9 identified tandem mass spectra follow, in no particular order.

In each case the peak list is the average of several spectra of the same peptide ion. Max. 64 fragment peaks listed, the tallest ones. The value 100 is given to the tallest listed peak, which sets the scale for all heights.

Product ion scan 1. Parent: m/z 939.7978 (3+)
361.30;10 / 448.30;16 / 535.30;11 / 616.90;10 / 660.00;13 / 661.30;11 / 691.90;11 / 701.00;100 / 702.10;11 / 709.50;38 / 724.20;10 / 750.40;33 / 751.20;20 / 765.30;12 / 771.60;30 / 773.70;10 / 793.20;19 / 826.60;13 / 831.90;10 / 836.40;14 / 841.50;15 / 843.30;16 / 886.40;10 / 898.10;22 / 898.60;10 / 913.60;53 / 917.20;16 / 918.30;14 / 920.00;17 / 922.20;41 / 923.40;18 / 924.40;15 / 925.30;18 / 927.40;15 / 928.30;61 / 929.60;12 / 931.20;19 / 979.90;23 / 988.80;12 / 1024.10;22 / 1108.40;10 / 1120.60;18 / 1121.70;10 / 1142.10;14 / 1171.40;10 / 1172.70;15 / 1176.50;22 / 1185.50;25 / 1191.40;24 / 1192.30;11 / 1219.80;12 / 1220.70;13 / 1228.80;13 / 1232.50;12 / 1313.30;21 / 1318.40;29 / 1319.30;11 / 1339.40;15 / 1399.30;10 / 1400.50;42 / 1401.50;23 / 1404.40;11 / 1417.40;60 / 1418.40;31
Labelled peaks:
  535.30 y5
  616.90 y12²⁺
  701.00 y14²⁺
  709.50 b13²⁺
  750.40 y15²⁺
  765.30 y7
  793.20 b15²⁺
  836.40 y8
  898.60 b17²⁺
  917.20 y9-H2O
  1142.10 b22²⁺
  1171.40 b11
  1172.70 y22²⁺
  1176.50 b23-H2O²⁺
  1185.50 b23²⁺
  1228.80 b24²⁺
  1232.50 y12
  1318.40 b12
  1319.30 b12 iso1
  1400.50 y14
  1401.50 y14 iso1
  1417.40 b13
  1418.40 b13 iso1
Candidates, best first:
1. LSDASPVEDEQFVPAPLSVAETSSSVR: 0.90
Modifications: none
Formula: C121H193N31O46
Theoretical neutral mass: 2816.3716 Da
Residues whose order the peaks leave open: L1-S5, P6-Q11, P14-A15, P16-L17, S18-V19, E21-T22, S25-R27

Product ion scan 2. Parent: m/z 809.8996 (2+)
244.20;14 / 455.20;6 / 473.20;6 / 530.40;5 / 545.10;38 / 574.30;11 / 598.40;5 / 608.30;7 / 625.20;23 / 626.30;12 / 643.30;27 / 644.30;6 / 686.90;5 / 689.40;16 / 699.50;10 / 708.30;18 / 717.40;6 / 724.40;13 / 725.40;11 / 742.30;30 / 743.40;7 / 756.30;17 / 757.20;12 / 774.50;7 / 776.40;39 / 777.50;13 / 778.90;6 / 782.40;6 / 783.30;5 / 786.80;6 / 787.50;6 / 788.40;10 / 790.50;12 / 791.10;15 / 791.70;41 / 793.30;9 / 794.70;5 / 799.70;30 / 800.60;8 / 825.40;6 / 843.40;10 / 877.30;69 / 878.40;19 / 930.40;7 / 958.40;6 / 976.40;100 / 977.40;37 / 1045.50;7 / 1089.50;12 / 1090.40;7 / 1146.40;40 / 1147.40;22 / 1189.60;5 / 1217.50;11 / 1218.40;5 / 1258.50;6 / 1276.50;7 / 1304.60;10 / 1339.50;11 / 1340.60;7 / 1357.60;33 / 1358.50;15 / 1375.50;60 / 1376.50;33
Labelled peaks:
  244.20 y2
  455.20 b5-H2O
  473.20 b5
  530.40 b6
  545.10 y11²⁺
  574.30 y6
  625.20 b7-H2O
  643.30 b7
  644.30 b7 iso1
  689.40 y7
  708.30 y15-H2O²⁺
  717.40 y15²⁺
  724.40 b8-H2O
  742.30 b8
  743.40 b8 iso1
  776.40 y8
  777.50 y8 iso1
  825.40 b9-H2O
  843.40 b9
  877.30 y9
  878.40 y9 iso1
  930.40 b10
  958.40 y10-H2O
  976.40 y10
  977.40 y10 iso1
  1045.50 b11
  1089.50 y11
  1090.40 y11 iso1
  1146.40 y12
  1147.40 y12 iso1
  1189.60 b13
  1217.50 y13
  1218.40 y13 iso1
  1258.50 b14-H2O
  1276.50 b14
  1304.60 y14
  1357.60 b15-H2O
  1375.50 b15
  1376.50 b15 iso1
Candidates, best first:
1. GQESAGIVTSDGSSVPK: 0.99
Modifications: none
Formula: C66H111N19O28
Theoretical neutral mass: 1617.7846 Da
Protein: Amidophosphoribosyltransferase (Ppat, P35433)
Protein's organism: Rattus norvegicus
Residues whose order the peaks leave open: G1-Q2, G12-S13, P16-K17

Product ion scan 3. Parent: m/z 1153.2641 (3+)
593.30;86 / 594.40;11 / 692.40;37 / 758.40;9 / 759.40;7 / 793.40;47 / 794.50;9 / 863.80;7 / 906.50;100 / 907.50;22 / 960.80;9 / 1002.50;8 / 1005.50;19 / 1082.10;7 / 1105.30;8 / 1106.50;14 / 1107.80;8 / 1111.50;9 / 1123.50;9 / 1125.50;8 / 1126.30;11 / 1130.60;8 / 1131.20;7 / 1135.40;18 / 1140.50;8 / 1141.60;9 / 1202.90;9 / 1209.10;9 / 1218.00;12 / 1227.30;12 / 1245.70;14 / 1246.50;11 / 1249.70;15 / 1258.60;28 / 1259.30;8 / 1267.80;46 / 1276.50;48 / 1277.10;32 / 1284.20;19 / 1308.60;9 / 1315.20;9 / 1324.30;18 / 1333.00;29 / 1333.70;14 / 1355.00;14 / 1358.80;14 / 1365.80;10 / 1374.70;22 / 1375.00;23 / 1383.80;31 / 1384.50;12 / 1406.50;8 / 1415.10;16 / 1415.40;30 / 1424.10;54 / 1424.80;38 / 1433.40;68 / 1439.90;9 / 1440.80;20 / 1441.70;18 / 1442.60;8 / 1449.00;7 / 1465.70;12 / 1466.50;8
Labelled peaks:
  593.30 y5
  594.40 y5 iso1
  692.40 y6
  793.40 y7
  794.50 y7 iso1
  906.50 y8
  907.50 y8 iso1
  1005.50 y9
  1106.50 y10 or b10-NH3
  1123.50 b10
  1126.30 b20²⁺
  1227.30 b22²⁺
  1249.70 y22²⁺
  1267.80 b23-H2O²⁺
  1276.50 b23²⁺
  1308.60 y12
  1324.30 b24-H2O²⁺
  1355.00 y24²⁺
  1374.70 b25-H2O²⁺
  1383.80 b25²⁺
  1433.40 b26²⁺
  1439.90 y26-H2O²⁺
  1449.00 y26²⁺
Candidates, best first:
1. LYGEVTSPLYPKPYPSDLETTTVITVPTGYR: 0.90
Modifications: none
Formula: C160H245N35O50
Theoretical neutral mass: 3456.7705 Da
Residues whose order the peaks leave open: L1-V5, T6-S7, P8-L9, P11-E19, P27-R31

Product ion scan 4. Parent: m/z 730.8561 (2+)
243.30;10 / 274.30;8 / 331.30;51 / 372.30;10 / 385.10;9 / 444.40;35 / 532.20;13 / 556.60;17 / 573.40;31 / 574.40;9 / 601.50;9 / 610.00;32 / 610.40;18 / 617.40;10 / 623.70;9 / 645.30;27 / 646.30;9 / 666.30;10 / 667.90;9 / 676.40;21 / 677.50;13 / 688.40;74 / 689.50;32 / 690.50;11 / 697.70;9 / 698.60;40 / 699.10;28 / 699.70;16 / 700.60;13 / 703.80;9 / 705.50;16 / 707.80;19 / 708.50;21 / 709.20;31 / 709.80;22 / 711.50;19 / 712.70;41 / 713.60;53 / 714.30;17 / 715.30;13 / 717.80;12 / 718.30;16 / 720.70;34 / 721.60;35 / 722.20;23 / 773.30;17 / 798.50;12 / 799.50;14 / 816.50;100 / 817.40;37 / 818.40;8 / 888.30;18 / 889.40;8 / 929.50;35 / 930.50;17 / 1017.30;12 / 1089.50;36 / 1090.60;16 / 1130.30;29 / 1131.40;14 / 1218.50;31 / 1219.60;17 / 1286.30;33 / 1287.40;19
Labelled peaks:
  243.30 b2
  274.30 y2
  331.30 y3
  372.30 b3
  444.40 y4
  532.20 b4
  573.40 y5
  574.40 y5 iso1
  610.00 y10²⁺
  617.40 a5
  645.30 b5
  646.30 b5 iso1
  688.40 y6
  689.50 y6 iso1
  721.60 precursor-H2O²⁺
  773.30 b6
  798.50 y7-H2O
  799.50 y7-NH3
  816.50 y7
  817.40 y7 iso1
  888.30 b7
  889.40 b7 iso1
  929.50 y8
  930.50 y8 iso1
  1017.30 b8
  1089.50 y9
  1090.60 y9 iso1
  1218.50 y10
  1219.60 y10 iso1
Candidates, best first:
1. LEEC[+57.0215]IQDELGVR: 0.99
Modifications: carbamidomethylation on C4
Formula: C60H101N17O23S
Theoretical neutral mass: 1459.6977 Da
Protein: Regulator of microtubule dynamics protein 2 (Rmdn2, Q498D5)
Protein's organism: Rattus norvegicus
Residues whose order the peaks leave open: L1-E2, V11-R12

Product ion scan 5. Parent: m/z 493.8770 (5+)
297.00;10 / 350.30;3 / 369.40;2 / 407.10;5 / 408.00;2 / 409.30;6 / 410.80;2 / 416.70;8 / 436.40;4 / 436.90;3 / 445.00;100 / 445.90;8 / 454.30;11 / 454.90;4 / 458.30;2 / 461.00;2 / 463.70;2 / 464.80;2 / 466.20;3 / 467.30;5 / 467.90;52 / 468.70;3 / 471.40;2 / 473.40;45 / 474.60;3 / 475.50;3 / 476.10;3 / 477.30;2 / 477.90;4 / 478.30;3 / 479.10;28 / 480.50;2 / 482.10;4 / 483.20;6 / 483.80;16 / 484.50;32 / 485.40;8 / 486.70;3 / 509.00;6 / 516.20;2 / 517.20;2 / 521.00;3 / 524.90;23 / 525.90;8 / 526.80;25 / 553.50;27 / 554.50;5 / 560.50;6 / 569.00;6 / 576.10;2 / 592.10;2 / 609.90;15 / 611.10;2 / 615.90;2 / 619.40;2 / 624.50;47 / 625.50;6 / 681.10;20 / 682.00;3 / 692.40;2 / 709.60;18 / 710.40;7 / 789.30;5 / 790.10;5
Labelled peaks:
  445.00 y8²⁺
  454.30 b13³⁺
  466.20 y4
  473.40 y13³⁺ or b14³⁺
  524.90 b10²⁺ or y9²⁺
  526.80 b15³⁺
  609.90 y11²⁺
  624.50 b12²⁺
  681.10 b13²⁺
  692.40 y6
  709.60 y13²⁺ or b14²⁺
Candidates, best first:
1. KVLQATAHAQAQLGC[+57.0215]PVIIHPGR: 0.90
Modifications: carbamidomethylation on C15
Formula: C108H181N35O29S
Theoretical neutral mass: 2464.3485 Da
Protein: N-acetyltaurine hydrolase (Pter, Q63530)
Protein's organism: Rattus norvegicus
Residues whose order the peaks leave open: K1-Q12, G14-C15, P16-V17, H20-R23

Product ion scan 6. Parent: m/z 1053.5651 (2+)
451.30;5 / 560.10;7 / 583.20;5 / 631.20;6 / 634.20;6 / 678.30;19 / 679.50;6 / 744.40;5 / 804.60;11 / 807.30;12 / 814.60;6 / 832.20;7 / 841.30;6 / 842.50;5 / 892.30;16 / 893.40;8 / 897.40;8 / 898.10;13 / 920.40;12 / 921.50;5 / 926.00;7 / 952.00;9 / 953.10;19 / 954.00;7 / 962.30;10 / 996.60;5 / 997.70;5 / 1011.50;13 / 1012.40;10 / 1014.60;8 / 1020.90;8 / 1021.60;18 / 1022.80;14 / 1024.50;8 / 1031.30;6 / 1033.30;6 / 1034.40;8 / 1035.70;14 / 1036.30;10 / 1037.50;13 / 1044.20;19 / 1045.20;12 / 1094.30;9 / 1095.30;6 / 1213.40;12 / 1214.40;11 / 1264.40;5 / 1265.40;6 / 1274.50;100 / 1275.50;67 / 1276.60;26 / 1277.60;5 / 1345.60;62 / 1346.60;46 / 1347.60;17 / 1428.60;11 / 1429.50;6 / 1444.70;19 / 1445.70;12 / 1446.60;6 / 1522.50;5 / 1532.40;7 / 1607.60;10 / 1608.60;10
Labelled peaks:
  451.30 y3
  634.20 a6
  678.30 y5
  804.60 y13²⁺
  807.30 y6
  832.20 b8
  897.40 y15²⁺
  920.40 y7
  921.50 y7 iso1
  1274.50 y10
  1275.50 y10 iso1
  1345.60 y11
  1346.60 y11 iso1
  1428.60 b13
  1429.50 b13 iso1
  1444.70 y12
  1445.70 y12 iso1
Candidates, best first:
1. LAQGEYVAPEKIENIYIR: 0.99
Modifications: none
Formula: C96H152N24O29
Theoretical neutral mass: 2105.1157 Da
Protein: Long-chain-fatty-acid--CoA ligase 6 (Acsl6, P33124)
Protein's organism: Rattus norvegicus
Residues whose order the peaks leave open: L1-Q3, G4-E5, P9-K11, N14-I15, Y16-R18

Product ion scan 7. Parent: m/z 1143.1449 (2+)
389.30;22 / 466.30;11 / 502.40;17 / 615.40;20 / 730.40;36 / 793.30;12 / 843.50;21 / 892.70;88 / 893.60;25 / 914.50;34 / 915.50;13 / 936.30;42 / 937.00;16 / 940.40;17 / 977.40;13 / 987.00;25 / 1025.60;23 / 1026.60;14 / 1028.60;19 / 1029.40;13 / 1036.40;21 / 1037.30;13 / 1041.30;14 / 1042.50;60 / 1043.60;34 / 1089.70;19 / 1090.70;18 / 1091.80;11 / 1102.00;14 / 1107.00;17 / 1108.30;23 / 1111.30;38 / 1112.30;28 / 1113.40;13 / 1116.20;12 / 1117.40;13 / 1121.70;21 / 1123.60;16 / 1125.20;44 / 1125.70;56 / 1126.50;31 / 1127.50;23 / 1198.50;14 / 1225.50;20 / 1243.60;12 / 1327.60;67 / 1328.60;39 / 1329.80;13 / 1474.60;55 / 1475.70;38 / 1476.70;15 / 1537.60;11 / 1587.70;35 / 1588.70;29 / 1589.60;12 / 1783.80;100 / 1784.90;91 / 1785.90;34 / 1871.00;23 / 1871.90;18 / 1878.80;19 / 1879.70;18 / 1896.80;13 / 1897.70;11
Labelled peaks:
  389.30 y3
  502.40 y4 or b5
  615.40 y5
  730.40 y6
  793.30 b8-H2O
  843.50 y7
  892.70 y15²⁺
  914.50 y8
  915.50 y8 iso1
  936.30 y16²⁺
  940.40 b9-H2O
  1042.50 y9
  1043.60 y9 iso1
  1123.60 y10-H2O
  1225.50 b11-H2O
  1243.60 b11
  1327.60 y11
  1328.60 y11 iso1
  1474.60 y12
  1475.70 y12 iso1
  1537.60 b14-H2O
  1587.70 y13
  1588.70 y13 iso1
  1783.80 y15 or b16
  1871.00 y16
  1871.90 y16 iso1
  1878.80 b17-H2O
  1879.70 b17-H2O iso1
  1896.80 b17
  1897.70 b17 iso1
Candidates, best first:
1. LTVTSPVLM[+15.9949]WVQALDLILEK: 0.99
Modifications: oxidation on M9
Formula: C106H177N23O30S
Theoretical neutral mass: 2284.2752 Da
Protein: Xylulose kinase (Xylb, Q3MIF4)
Protein's organism: Rattus norvegicus
Residues whose order the peaks leave open: L1-T4, P6-V7, W10-V11, L18-K20

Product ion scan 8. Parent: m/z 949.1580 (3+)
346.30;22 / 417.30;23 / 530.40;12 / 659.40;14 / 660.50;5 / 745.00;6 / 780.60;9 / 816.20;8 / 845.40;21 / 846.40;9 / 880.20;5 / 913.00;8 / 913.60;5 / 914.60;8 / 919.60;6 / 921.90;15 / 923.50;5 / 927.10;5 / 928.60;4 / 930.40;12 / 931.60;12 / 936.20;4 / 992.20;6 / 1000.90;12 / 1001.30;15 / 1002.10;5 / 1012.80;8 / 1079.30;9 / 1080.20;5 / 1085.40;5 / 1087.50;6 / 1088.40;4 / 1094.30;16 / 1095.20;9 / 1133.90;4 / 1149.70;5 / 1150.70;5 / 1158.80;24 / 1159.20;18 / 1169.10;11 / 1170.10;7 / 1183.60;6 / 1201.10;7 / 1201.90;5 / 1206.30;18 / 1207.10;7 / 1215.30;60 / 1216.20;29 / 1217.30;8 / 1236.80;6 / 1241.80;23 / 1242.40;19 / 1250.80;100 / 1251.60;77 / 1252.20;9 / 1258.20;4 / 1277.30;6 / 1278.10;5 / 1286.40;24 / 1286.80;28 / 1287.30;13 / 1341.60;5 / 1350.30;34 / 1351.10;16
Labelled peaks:
  346.30 y3
  417.30 y4
  530.40 y5
  659.40 y6
  660.50 y6 iso1
  745.00 b13²⁺
  780.60 b14²⁺
  816.20 b15²⁺
  845.40 y7
  846.40 y7 iso1
  992.20 b18-H2O²⁺
  1001.30 b18²⁺
  1087.50 y9
  1088.40 y9 iso1
  1094.30 b19²⁺
  1149.70 b20-H2O²⁺
  1158.80 b20²⁺
  1183.60 b10
  1206.30 b21-H2O²⁺
  1215.30 b21²⁺
  1241.80 b22-H2O²⁺
  1250.80 b22²⁺
  1277.30 b23-H2O²⁺
  1286.40 b23²⁺
  1286.80 y11
  1350.30 b24²⁺
Candidates, best first:
1. HVLVEYPMTLSFAAAQELWELAAQK: 0.99
Modifications: none
Formula: C132H201N31O37S
Theoretical neutral mass: 2844.4520 Da
Protein: Biliverdin reductase A (Blvra, P46844)
Protein's organism: Rattus norvegicus
Residues whose order the peaks leave open: H1-L10, S11-A13, E17-L18

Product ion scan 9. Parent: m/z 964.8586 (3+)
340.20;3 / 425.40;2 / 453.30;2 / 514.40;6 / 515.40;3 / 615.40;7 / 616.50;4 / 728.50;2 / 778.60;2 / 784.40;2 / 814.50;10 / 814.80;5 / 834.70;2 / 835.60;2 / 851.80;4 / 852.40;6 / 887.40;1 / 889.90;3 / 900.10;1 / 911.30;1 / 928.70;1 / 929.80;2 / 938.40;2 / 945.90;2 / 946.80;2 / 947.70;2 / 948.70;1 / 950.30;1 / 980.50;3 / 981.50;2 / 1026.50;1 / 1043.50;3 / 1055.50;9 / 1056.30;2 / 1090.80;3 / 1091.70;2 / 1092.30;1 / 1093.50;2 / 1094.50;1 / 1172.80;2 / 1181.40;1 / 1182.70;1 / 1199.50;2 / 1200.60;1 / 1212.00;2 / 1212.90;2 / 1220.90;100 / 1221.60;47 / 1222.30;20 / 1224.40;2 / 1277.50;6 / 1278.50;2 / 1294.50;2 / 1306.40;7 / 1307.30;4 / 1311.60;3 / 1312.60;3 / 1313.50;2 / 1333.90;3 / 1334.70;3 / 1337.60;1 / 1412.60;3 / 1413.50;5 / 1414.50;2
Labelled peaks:
  340.20 b3
  453.30 b4
  814.50 y21³⁺
  980.50 y8
  981.50 y8 iso1
  1055.50 y18²⁺
  1090.80 y19²⁺
  1220.90 y21²⁺
  1277.50 y22²⁺
  1311.60 b12
  1312.60 b12 iso1
  1333.90 y23²⁺
Candidates, best first:
1. ILLLPYAGNELNMIIMLPDEHIELK: 0.90
Modifications: none
Formula: C133H218N30O37S2
Theoretical neutral mass: 2891.5541 Da
Residues whose order the peaks leave open: P5-Y6, G8-N12, M13-L17, P18-K25

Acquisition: Sample origin: Rattus norvegicus. The fragmentation method was CID. Low-resolution MS/MS; allow 0.5 m/z on fragment masses.